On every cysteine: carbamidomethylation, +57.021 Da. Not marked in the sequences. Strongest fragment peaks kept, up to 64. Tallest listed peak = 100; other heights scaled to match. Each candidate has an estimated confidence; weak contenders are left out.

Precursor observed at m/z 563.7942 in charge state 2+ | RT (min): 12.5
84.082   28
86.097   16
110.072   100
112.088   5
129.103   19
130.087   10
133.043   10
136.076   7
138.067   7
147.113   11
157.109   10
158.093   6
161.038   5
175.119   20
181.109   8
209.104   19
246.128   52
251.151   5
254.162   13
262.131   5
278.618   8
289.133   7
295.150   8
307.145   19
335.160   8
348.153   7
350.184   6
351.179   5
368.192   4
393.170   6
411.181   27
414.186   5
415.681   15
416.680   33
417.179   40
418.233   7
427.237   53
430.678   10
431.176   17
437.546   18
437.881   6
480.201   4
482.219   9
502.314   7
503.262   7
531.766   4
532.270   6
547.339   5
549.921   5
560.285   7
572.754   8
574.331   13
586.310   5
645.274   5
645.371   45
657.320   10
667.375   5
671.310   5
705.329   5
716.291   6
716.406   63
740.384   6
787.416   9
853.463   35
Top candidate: CIHAAATNLR
Reliability: 99%
Close rivals: none found
Mods: only the fixed ones | Theoretical neutral mass: 1125.5713 Da | Precursor mass error: +2.2 ppm | Explained intensity: 55% | Cleavages seen: 5 of 9 | Observed mass: 1125.574 Da | Stretches of unproven order: C1-I2, A6-L9
Fragment annotation: 175.12 -> y1, 574.33 -> y5, 645.37 -> y6, 716.41 -> y7, 853.46 -> y8, 427.24 -> y8 2+, 411.18 -> b3, 482.22 -> b4, 157.11 -> y1-H2O, 158.09 -> y1-NH3, 418.23 -> y8-H2O 2+, 393.17 -> b3-H2O, 133.04 -> a1, 246.13 -> a2, 181.11 -> int HA-CO, 209.10 -> int HA, 251.15 -> int IH, 351.18 -> int HAAA, 86.10 -> Imm-L/I, 110.07 -> Imm-H, 112.09 -> Imm-R-NH3

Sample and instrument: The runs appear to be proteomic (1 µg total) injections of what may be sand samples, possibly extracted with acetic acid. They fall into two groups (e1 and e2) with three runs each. The proteins had been digested by trypsin. Acquired with HCD fragmentation.